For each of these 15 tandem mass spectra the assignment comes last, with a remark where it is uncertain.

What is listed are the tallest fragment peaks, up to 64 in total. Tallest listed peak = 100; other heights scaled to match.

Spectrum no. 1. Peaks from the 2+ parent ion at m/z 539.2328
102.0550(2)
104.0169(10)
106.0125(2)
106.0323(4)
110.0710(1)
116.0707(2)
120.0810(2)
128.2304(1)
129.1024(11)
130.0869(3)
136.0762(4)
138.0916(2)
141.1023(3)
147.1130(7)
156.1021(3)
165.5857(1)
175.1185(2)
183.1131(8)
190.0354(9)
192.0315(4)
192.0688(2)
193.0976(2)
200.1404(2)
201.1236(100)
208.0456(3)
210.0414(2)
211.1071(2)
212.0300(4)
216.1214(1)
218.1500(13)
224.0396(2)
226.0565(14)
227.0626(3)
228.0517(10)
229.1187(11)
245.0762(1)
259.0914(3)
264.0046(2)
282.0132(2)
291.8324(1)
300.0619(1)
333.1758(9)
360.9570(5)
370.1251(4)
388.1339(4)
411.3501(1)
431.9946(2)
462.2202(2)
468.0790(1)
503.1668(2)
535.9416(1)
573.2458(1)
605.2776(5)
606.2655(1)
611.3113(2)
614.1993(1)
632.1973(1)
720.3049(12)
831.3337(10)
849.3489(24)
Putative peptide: DLEDE[+14.0157]EDAK, medium, 80%; DLEDEE[+14.0157]DAK, very low, 5%
Positional isomers that this scan does not fully resolve.
Protein match: DNA-directed RNA polymerase subunit beta (rpoB, P37870)
Location: 1156-1164
What each peak is for the first candidate:
147.1130: y1+
218.1500: y2+
333.1758: y3+
462.2202: y4+
605.2776: y5+
720.3049: y6+
849.3489: y7+
229.1187: b2+
129.1024: y1-H2O+
130.0869: y1-NH3+
200.1404: y2-H2O+
831.3337: y7-H2O+
211.1071: b2-H2O+
201.1236: a2+
245.0762: int ED
259.0914: int DE[+14.0157]
370.1251: int EDE[+14.0157]-H2O
388.1339: int EDE[+14.0157]
102.0550: imm E

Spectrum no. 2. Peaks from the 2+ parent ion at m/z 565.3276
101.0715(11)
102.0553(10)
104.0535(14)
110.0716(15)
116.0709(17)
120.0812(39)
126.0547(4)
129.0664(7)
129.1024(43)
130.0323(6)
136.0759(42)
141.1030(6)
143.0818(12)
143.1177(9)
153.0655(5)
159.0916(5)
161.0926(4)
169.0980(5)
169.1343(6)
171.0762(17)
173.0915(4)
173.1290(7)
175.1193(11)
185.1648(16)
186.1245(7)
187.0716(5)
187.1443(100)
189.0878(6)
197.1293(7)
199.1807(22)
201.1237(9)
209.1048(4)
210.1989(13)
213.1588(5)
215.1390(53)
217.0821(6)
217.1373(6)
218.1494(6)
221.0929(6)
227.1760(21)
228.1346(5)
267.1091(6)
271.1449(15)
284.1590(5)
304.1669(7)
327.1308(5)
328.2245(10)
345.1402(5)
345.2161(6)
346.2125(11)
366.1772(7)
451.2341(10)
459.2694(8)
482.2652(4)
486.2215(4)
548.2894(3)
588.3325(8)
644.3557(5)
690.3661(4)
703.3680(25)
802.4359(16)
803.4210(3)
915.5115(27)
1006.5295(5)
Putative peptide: not identified

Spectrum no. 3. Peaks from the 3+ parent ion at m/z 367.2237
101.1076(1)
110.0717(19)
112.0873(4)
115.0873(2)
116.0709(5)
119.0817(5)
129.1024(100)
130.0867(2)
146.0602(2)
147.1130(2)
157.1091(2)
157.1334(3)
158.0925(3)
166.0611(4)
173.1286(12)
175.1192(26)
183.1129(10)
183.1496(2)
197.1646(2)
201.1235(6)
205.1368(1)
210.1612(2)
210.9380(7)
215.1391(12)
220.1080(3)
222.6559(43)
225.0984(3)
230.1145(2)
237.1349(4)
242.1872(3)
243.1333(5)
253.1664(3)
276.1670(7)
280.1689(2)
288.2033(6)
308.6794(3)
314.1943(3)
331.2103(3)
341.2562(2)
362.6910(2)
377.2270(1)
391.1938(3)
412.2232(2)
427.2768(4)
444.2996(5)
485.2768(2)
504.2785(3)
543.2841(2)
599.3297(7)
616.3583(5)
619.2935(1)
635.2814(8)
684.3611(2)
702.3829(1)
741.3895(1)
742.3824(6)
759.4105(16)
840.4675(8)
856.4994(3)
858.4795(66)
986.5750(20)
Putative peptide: LKVE[+14.0157]GDLRR, fairly high, 90%
PTMs: methylation on E4
Mass error: -1.5 ppm
Bonds covered: 7 of 8
Protein match: Small ribosomal subunit protein uS13 (rpsM, P20282)
Location: 63-71
Order not shown by the fragments: L7-R8
What each peak is:
175.1192: y1+
444.2996: y3+
222.6559: y3++
280.1689: y4++
616.3583: y5+
308.6794: y5++
759.4105: y6+
858.4795: y7+
986.5750: y8+
242.1872: b2+
341.2562: b3+
157.1091: y1-H2O+
158.0925: y1-NH3+
314.1943: y2-NH3+
427.2768: y3-NH3+
599.3297: y5-NH3+
742.3824: y6-NH3+
840.4675: y7-H2O+
485.2768: y8-NH3++
215.1391: int VE[+14.0157]-CO
243.1333: int VE[+14.0157]
101.1076: imm K
112.0873: imm R-NH3

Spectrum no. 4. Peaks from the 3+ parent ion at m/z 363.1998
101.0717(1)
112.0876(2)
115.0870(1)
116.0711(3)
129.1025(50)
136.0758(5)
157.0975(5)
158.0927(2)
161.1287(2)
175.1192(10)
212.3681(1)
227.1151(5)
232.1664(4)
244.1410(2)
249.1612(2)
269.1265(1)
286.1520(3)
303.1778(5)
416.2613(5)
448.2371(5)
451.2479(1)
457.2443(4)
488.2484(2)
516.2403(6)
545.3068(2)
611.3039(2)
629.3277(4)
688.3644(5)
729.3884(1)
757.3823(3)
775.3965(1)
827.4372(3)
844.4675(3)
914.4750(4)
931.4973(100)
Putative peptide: GVSRE[+14.0157]EIQR, medium, 80%; GVSREE[+14.0157]IQR, very low, 5%
Positional isomers that this scan does not fully resolve.
Protein match: Elongation factor Tu (tuf, P33166)
Location: 283-291
What each peak is for the first candidate:
175.1192: y1+
303.1778: y2+
416.2613: y3+
545.3068: y4+
688.3644: y5+
844.4675: y6+
931.4973: y7+
157.0975: b2+
457.2443: b8++
158.0927: y1-NH3+
286.1520: y2-NH3+
827.4372: y6-NH3+
914.4750: y7-NH3+
448.2371: b8-H2O++
129.1025: a2+
244.1410: int SR
516.2403: int SRE[+14.0157]E
101.0717: imm Q
112.0876: imm R-NH3

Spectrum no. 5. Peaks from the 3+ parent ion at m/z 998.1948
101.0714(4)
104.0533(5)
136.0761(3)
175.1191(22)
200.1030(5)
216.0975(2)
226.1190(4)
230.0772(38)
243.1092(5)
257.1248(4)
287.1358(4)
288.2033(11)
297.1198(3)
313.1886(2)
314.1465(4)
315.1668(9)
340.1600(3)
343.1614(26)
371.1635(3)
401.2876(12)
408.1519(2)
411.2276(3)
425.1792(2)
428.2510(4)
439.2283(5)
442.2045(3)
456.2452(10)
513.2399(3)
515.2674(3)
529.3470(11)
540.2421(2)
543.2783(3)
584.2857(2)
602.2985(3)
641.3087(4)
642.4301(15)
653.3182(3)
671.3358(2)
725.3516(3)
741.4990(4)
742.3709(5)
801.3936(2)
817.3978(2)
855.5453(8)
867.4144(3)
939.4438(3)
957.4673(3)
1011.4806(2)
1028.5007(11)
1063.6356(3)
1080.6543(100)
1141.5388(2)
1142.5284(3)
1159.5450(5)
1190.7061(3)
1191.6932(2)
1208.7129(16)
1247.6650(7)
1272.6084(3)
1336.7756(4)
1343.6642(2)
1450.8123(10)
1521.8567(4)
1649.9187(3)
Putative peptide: NN[+0.9840]ILSQASQAMLAQANQQPQNVLQLLR, medium, 65%; N[+0.9840]NILSQASQAMLAQANQQPQNVLQLLR, very low, 35%
Positional isomers that this scan does not fully resolve.
Protein match: Flagellin (hag, P02968)
Location: 278-304
What each peak is for the first candidate:
175.1191: y1+
288.2033: y2+
401.2876: y3+
529.3470: y4+
642.4301: y5+
741.4990: y6+
855.5453: y7+
1080.6543: y9+
1208.7129: y10+
1336.7756: y11+
1450.8123: y12+
1521.8567: y13+
1649.9187: y14+
230.0772: b2+
343.1614: b3+
456.2452: b4+
543.2783: b5+
671.3358: b6+
742.3709: b7+
957.4673: b9+
1028.5007: b10+
1159.5450: b11+
1343.6642: b13+
1063.6356: y9-NH3+
1191.6932: y10-NH3+
725.3516: b7-NH3+
1011.4806: b10-NH3+
1141.5388: b11-H2O+
315.1668: a3+
428.2510: a4+
200.1030: int QA
216.0975: int SQ
226.1190: int QP
243.1092: int NQ
257.1248: int QQ
287.1358: int SQA
313.1886: int LAQ
314.1465: int QAN
340.1600: int PQN
439.2283: int PQNV
442.2045: int QANQ
101.0714: imm Q
104.0533: imm M

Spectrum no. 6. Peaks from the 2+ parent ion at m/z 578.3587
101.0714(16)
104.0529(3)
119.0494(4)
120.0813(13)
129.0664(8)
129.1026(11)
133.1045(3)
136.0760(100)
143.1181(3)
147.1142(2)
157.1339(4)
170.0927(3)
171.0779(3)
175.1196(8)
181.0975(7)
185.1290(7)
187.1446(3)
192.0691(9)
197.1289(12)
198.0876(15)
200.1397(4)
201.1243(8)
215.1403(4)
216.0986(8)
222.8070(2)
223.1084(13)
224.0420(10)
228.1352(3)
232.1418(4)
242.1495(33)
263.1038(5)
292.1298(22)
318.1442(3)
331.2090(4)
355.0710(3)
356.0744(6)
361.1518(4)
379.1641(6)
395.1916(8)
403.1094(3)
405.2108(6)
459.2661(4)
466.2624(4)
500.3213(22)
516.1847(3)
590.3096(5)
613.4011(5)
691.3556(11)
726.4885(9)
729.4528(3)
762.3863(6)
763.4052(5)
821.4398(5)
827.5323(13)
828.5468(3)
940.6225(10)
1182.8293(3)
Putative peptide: QSLTLIPTLR[+14.0157], very low, 30%
What each peak is:
500.3213: y4+
613.4011: y5+
726.4885: y6+
827.5323: y7+
940.6225: y8+
216.0986: b2+
198.0876: b2-H2O+
101.0714: a1+

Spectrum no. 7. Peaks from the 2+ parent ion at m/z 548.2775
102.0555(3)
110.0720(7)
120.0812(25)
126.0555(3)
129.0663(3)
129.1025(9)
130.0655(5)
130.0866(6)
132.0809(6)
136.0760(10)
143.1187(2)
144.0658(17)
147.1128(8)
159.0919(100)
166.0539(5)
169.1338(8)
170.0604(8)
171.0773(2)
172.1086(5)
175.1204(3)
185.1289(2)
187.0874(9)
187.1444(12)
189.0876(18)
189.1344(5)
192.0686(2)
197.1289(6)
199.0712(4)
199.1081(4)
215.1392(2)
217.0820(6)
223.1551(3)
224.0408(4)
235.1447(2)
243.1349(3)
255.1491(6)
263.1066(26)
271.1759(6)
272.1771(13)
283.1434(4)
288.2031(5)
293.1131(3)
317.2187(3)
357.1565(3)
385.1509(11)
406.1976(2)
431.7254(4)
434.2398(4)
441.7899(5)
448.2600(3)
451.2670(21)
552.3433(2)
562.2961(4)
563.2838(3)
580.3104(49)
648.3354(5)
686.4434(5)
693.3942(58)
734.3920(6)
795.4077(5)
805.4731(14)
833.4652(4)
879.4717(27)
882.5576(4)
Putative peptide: DTWIEYVR[+14.0157], fairly high, 90%
PTMs: methylation on R8
Mass error: +0.7 ppm
Bonds covered: 6 of 7
Protein match: 6-phosphogluconate dehydrogenase, NAD(+)-dependent, decarboxylating (gntZ, P12013)
Location: 315-322
Order not shown by the fragments: D1-T2
What each peak is:
189.1344: y1+
288.2031: y2+
451.2670: y3+
580.3104: y4+
693.3942: y5+
879.4717: y6+
217.0820: b2+
172.1086: y1-NH3+
271.1759: y2-NH3+
434.2398: y3-NH3+
562.2961: y4-H2O+
563.2838: y4-NH3+
431.7254: y6-NH3++
199.0712: b2-H2O+
385.1509: b3-H2O+
189.0876: a2+
215.1392: int IE-CO
243.1349: int IE
293.1131: int EY
406.1976: int IEY
102.0555: imm E
136.0760: imm Y
159.0919: imm W

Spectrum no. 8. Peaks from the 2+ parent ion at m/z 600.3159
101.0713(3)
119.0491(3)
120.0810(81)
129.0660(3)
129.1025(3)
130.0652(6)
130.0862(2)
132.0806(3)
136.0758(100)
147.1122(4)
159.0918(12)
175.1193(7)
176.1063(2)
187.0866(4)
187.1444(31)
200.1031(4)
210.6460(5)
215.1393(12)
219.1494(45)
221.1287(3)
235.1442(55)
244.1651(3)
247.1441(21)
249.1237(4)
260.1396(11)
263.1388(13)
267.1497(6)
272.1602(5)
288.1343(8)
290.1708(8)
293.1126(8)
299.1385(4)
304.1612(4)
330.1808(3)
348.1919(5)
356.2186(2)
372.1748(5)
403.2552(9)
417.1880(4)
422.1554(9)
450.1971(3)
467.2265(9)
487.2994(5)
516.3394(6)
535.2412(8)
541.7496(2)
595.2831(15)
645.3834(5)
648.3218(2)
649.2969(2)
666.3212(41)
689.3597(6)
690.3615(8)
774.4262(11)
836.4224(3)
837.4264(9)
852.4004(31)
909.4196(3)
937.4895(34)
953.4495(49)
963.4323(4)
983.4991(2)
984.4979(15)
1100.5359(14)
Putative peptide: VYYEELLE[+14.0157]K, fairly high, 90%
PTMs: methylation on E8
Mass error: +4.2 ppm
Bonds covered: 7 of 8
Protein match: Glutamate--tRNA ligase (gltX, P22250)
Location: 94-102
Order not shown by the fragments: V1-Y2
What each peak is:
147.1122: y1+
290.1708: y2+
403.2552: y3+
516.3394: y4+
645.3834: y5+
774.4262: y6+
937.4895: y7+
263.1388: b2+
129.1025: y1-H2O+
130.0862: y1-NH3+
272.1602: y2-H2O+
235.1442: a2+
356.2186: int ELL
372.1748: int EEL
422.1554: int YEE
535.2412: int YEEL
136.0758: imm Y

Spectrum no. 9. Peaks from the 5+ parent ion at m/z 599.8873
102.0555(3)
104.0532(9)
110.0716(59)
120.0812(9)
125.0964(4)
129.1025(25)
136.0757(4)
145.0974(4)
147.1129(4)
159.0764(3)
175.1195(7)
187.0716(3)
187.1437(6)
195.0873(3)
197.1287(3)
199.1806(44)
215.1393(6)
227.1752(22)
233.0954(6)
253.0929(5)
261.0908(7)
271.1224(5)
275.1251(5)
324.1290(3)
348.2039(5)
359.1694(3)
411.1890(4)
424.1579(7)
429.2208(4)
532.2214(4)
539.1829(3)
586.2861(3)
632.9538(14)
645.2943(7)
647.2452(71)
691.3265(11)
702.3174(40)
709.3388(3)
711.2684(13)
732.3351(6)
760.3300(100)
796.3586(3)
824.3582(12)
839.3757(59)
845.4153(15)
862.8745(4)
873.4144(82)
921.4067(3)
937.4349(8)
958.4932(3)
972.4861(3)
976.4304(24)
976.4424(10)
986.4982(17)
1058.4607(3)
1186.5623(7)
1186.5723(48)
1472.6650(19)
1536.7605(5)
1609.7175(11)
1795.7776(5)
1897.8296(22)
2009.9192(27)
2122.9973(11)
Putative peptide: MREDDLLIITADHGNDPIHHGTDH[+15.9949]TR, medium, 75%
What each peak is:
175.1195: y1+
429.2208: y3+
645.2943: y5+
702.3174: y6+
839.3757: y7+
976.4304: y8+
1186.5723: y10+
1472.6650: y13+
1609.7175: y14+
862.8745: y15++
1795.7776: y16+
632.9538: y17+++
2009.9192: y18+
2122.9973: y19+
532.2214: b4+
647.2452: b5+
324.1290: b5++
760.3300: b6+
873.4144: b7+
986.4982: b8+
411.1890: y7-H2O++
796.3586: y14-H2O++
271.1224: b2-NH3+
732.3351: a6+
845.4153: a7+
159.0764: int GT
187.0716: int AD
187.1437: int IT-CO
195.0873: int HG
197.1287: int IT-H2O
199.1806: int LL-CO
215.1393: int IT
227.1752: int LL
253.0929: int DH
275.1251: int HH
348.2039: int PIH
424.1579: int DHGN
102.0555: imm E
104.0532: imm M
110.0716: imm H

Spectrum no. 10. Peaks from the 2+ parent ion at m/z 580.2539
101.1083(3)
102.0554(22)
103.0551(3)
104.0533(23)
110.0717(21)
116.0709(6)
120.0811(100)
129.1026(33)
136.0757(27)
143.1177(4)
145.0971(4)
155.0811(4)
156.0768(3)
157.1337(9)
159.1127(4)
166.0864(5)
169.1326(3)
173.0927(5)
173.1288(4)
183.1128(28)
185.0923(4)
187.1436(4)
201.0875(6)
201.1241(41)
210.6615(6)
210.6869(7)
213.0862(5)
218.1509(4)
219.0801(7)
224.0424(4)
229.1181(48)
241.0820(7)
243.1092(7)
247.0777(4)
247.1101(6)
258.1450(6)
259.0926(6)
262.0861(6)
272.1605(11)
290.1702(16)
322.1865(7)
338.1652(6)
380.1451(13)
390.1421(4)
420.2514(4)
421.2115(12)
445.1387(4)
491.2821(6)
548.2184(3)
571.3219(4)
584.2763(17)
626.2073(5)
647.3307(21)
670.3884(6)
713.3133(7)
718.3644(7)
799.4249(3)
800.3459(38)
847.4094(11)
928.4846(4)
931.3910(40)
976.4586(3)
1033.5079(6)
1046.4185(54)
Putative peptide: IDMSEYME[+14.0157]K, low, 55%; LDMSEYME[+14.0157]K, very low, 30%
These differ only by I and L, which have the same mass.
What each peak is for the first candidate:
290.1702: y2+
421.2115: y3+
584.2763: y4+
713.3133: y5+
800.3459: y6+
931.3910: y7+
1046.4185: y8+
229.1181: b2+
129.1026: y1-H2O+
272.1605: y2-H2O+
201.1241: a2+
219.0801: int MS
380.1451: int SEY
101.1083: imm K
102.0554: imm E
104.0533: imm M
136.0757: imm Y

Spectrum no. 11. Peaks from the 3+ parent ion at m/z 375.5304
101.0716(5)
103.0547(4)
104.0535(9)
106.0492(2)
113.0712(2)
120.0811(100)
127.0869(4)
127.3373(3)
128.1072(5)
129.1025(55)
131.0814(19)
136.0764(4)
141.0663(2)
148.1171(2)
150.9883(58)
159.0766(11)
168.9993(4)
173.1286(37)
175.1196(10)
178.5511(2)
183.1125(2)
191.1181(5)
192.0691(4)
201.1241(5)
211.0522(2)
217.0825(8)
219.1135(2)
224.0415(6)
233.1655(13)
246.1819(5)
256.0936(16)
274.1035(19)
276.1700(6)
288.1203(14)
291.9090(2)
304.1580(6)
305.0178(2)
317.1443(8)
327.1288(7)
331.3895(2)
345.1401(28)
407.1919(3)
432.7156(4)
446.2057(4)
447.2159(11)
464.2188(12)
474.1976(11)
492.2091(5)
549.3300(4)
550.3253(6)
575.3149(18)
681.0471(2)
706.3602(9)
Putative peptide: FISAMKE[+14.0157]ER, medium, 65%; FISAMKEE[+14.0157]R, very low, 5%
Positional isomers that this scan does not fully resolve.
What each peak is for the first candidate:
175.1196: y1+
304.1580: y2+
447.2159: y3+
575.3149: y4+
706.3602: y5+
432.7156: y7++
233.1655: a2+
104.0535: imm M
120.0811: imm F

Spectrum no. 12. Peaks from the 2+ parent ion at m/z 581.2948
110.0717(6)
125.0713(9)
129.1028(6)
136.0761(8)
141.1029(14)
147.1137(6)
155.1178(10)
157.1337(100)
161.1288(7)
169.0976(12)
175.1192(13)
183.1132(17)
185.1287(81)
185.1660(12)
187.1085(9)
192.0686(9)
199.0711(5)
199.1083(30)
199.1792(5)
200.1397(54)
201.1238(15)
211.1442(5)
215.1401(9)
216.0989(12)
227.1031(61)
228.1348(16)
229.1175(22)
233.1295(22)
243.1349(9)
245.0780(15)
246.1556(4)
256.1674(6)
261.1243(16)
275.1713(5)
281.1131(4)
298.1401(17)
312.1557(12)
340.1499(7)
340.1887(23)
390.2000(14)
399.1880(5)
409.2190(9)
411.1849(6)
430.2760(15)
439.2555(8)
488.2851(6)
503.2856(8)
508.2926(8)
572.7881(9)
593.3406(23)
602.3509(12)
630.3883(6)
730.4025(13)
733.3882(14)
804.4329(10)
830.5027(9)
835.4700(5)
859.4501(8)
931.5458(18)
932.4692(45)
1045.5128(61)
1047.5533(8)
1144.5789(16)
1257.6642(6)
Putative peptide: EDIAMVLN[+0.9840]GAK, fairly high, 90%
PTMs: deamidation on N8
Mass error: +0.3 ppm
Bonds covered: 8 of 10
Protein match: ATP-dependent helicase/nuclease subunit A (addA, P23478)
Location: 224-234
Order not shown by the fragments: E1-D2, G9-A10
What each peak is:
147.1137: y1+
275.1713: y3+
390.2000: y4+
503.2856: y5+
602.3509: y6+
733.3882: y7+
804.4329: y8+
245.0780: b2+
129.1028: y1-H2O+
200.1397: y2-H2O+
201.1238: y2-NH3+
340.1499: b3-H2O+
411.1849: b4-H2O+
572.7881: parent-NH3++

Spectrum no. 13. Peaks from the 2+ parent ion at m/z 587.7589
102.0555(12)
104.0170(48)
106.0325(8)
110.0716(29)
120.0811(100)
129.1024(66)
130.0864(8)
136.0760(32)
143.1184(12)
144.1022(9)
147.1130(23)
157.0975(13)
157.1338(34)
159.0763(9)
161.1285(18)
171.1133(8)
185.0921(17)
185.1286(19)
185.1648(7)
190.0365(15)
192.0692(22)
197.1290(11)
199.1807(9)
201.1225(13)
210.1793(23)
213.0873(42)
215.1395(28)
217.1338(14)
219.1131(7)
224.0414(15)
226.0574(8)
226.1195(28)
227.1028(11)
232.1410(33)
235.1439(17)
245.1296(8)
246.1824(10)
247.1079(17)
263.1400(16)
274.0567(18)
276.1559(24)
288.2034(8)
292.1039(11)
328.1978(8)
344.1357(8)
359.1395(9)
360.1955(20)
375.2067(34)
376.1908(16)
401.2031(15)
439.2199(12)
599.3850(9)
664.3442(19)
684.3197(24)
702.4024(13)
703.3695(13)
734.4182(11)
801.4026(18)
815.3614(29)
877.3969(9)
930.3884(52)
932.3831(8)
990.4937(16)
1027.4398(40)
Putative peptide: not identified

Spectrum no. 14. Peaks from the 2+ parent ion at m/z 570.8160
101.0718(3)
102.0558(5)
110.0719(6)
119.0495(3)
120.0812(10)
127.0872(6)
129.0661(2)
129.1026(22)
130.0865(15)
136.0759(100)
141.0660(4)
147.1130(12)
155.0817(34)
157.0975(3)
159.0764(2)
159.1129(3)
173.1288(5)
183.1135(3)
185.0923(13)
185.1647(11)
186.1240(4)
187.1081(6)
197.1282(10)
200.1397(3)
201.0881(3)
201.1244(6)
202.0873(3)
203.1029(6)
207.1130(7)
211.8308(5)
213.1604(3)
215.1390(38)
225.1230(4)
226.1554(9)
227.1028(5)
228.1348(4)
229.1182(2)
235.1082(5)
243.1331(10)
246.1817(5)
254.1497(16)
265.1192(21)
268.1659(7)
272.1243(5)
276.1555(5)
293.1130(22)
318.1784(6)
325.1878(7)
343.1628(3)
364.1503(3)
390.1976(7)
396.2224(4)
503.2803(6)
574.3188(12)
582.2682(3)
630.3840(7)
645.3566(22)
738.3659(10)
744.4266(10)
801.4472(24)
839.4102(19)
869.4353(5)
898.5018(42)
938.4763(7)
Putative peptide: unknown

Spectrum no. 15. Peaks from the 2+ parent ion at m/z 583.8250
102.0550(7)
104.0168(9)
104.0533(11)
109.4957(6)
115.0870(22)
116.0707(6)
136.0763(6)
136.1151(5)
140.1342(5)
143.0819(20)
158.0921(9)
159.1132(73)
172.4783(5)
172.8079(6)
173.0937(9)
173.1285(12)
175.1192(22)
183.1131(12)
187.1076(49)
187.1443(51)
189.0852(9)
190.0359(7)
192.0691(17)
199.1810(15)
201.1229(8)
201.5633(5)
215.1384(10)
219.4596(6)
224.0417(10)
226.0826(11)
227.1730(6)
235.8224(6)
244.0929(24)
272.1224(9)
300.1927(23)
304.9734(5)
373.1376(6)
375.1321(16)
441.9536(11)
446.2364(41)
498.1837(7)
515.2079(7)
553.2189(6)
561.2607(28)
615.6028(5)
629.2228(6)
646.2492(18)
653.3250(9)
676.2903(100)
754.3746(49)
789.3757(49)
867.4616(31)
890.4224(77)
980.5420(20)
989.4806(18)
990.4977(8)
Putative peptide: none found

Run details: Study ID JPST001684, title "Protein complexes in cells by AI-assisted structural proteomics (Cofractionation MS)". The sample derives from Bacillus subtilis subsp. subtilis str. 168. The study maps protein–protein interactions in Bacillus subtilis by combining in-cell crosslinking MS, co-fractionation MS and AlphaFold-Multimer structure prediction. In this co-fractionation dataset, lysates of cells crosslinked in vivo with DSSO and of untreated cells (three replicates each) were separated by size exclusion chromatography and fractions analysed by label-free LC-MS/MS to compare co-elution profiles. The peptides come from proteins digested with trypsin. MS used: Q Exactive.